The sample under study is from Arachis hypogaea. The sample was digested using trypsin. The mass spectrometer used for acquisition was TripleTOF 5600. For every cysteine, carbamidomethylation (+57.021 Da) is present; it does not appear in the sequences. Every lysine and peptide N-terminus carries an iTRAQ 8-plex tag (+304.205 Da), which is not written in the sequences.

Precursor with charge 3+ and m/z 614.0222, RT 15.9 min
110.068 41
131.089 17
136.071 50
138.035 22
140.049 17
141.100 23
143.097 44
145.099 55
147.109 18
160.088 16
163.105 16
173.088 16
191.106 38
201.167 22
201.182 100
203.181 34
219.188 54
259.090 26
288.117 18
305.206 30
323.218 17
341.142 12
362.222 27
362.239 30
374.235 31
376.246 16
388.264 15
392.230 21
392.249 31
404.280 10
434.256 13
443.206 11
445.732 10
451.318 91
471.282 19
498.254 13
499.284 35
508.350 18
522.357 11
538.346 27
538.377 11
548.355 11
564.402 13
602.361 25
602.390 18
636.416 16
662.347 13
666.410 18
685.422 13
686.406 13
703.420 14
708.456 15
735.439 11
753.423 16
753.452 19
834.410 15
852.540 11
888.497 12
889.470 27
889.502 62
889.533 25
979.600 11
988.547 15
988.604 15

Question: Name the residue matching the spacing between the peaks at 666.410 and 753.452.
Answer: The spacing comes out at 87.042. That corresponds to serine (S), residue mass 87.032.

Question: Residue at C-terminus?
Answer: Lysine, symbol K.

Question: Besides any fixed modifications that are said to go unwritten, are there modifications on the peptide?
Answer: No, none to report.

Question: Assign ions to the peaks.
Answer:
m/z 451.318: y1 +K
m/z 538.346: y2 +S
m/z 666.410: y4 +GA
m/z 753.452: y5 +S
m/z 392.249: b1 +S
m/z 602.390: b3 +PI
m/z 703.420: b4 +T
m/z 889.502: b6 +AD
m/z 988.547: b7 +V
m/z 735.439: y5-18
m/z 471.282: b2-18
m/z 685.422: b4-18
m/z 498.254: int. PITAD

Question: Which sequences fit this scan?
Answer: SPITADVVSGASK 99%

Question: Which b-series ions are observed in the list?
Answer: b1, b3, b4, b6 and b7.

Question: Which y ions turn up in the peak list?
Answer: y1, y2, y4 and y5.

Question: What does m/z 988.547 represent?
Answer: You are looking at b7 at m/z 988.547, which corresponds to the first 7 residues (SPITADV), charge 1+.